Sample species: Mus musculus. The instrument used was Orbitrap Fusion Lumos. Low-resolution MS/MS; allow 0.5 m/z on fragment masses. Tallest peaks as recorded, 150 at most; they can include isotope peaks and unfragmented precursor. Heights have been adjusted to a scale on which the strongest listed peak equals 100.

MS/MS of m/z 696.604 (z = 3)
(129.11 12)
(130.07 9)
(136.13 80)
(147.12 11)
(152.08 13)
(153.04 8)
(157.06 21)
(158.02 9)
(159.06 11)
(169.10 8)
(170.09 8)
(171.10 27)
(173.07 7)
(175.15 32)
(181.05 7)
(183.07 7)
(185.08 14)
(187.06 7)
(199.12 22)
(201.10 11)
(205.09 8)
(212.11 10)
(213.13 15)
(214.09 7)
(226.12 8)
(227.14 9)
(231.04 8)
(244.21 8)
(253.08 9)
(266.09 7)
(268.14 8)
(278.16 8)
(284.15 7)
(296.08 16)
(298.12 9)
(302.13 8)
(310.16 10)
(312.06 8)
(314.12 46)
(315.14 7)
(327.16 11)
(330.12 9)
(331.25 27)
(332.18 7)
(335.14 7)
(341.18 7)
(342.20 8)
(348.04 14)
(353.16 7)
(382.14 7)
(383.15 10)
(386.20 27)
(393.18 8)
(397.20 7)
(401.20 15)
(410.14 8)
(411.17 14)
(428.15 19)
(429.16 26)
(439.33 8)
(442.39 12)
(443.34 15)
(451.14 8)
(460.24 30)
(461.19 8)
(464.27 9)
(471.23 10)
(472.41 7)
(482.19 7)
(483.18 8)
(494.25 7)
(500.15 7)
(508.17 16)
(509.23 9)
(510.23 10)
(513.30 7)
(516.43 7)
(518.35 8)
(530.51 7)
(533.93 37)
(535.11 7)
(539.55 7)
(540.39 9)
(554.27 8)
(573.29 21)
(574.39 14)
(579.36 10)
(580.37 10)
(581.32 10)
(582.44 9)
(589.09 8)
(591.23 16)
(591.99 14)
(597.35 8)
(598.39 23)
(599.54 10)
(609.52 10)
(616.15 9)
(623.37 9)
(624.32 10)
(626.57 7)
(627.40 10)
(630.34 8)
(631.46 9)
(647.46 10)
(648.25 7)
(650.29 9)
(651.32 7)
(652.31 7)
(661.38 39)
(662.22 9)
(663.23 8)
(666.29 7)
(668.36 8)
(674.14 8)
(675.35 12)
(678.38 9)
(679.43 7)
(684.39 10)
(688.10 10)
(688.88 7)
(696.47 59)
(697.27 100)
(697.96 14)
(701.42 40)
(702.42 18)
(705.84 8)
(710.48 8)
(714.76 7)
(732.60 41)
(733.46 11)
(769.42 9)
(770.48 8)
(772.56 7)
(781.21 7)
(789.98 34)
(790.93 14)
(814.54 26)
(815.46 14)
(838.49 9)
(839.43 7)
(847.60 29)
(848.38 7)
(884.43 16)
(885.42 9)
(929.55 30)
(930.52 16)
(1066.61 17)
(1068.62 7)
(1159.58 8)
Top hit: S[Phospho]EDDAAS[Phospho]GEHDIQIEGVR
Assignment confidence: 99%
Chemical formula: C77H124N24O40P2
Share of listed intensity explained: 29%
Protein match: Synaptic vesicle 2-related protein (Svop, Q8BFT9)
Residues: 25-42
Organism: Mus musculus
Precursor neutral mass: 2086.790 Da
Residues the ladder does not order: S1-A6, S7-E9, G16-V17
Explained peaks: 175.15 (y1) | 199.12 (b2-H3PO4) | 314.12 (b3-H3PO4) | 331.25 (y3) | 429.16 (b4-H3PO4) | 460.24 (y4) | 461.19 (y4 M+1) | 500.15 (b5-H3PO4) | 533.93 (y9^2) | 573.29 (y5) | 580.37 (b10^2) | 661.38 (y12-H3PO4^2) | 701.42 (y6) | 702.42 (y6 M+1) | 710.48 (y12^2) | 732.60 (y14-H3PO4^2) | 789.98 (y15-H3PO4^2) | 814.54 (y7) | 815.46 (y7 M+1) | 847.60 (y16-H3PO4^2) | 929.55 (y8) | 930.52 (y8 M+1) | 1066.61 (y9)